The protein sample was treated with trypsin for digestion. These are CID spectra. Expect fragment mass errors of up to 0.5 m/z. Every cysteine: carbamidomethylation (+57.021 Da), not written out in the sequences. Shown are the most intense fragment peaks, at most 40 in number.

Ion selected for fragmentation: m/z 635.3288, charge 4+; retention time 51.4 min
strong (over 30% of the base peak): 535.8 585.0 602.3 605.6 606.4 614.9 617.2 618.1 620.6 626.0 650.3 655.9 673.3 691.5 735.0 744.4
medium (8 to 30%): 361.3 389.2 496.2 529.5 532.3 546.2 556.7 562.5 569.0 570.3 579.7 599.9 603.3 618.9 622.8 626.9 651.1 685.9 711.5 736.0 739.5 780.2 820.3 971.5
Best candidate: FAAVPSGGGGVAVSAAAPAAGGAAAPAAESK (0.90)
Mods: none | Molecular formula: C110H176N32O37 | Intensity explained: 47% | Neutral mass: 2537.286 Da | Order taken from the database: F1-V4, P5-V11, P18-A23, P26-K31
Explained peaks: 602.3 = y6; 673.3 = y7; 744.4 = y8; 585.0 = y14^2+; 620.6 = y15^2+; 655.9 = y16^2+; 691.5 = y17^2+; 735.0 = y18^2+; 820.3 = y20^2+; 389.2 = b4; 971.5 = b12; 614.9 = b15^2+; 650.3 = b16^2+; 685.9 = b17^2+; 603.3 = y6 M+1